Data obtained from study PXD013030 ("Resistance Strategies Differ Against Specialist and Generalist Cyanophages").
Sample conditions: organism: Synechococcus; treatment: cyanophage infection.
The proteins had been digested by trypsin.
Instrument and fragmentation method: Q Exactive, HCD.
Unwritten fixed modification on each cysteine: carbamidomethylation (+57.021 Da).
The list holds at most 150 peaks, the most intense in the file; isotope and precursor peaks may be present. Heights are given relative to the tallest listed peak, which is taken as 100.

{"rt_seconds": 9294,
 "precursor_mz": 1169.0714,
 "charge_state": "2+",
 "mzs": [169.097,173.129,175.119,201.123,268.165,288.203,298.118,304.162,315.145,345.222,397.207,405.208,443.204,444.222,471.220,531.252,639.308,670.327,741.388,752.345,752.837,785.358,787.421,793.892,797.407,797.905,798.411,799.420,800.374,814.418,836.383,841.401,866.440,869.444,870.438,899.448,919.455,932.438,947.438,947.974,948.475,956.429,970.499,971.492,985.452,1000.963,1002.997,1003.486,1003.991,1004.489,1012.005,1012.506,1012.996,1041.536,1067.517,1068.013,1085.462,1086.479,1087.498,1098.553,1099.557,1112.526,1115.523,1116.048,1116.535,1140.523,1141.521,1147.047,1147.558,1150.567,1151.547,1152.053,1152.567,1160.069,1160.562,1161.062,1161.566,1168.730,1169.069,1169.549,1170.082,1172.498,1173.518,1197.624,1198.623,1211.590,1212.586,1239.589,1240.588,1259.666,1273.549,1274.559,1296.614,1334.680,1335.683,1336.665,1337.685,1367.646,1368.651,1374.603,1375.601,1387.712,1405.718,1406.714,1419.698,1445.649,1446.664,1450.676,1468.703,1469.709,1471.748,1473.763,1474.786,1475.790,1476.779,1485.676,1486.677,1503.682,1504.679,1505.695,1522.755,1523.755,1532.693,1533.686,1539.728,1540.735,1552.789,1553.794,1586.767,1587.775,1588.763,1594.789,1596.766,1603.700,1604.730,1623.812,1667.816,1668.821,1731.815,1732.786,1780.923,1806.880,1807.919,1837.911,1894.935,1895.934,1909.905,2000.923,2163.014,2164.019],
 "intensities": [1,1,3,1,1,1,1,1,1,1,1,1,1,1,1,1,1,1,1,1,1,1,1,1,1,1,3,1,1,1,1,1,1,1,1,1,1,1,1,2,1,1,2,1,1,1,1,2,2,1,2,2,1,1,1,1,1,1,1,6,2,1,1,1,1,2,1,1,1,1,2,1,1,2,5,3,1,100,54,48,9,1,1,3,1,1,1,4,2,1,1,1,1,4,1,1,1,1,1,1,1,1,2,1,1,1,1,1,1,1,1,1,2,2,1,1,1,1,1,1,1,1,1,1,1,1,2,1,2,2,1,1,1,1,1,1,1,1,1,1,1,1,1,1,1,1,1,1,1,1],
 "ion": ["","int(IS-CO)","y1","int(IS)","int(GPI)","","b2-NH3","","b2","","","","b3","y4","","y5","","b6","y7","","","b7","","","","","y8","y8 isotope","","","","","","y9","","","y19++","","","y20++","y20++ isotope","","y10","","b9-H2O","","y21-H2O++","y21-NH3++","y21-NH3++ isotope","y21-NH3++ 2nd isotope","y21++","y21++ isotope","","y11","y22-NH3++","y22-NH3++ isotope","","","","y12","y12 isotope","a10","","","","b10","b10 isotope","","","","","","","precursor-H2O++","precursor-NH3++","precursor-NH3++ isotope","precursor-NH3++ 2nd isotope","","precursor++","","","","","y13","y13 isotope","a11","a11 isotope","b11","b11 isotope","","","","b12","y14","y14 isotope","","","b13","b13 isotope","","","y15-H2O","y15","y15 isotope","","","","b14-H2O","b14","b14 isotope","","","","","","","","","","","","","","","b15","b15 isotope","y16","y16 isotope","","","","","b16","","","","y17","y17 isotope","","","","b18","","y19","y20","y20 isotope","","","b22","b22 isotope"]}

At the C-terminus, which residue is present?
Arginine [R].

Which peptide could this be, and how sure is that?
{"WQQGGLDFAHVGATAGPISGPDR": "near certain, 99%"}

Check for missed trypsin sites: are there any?
None were missed.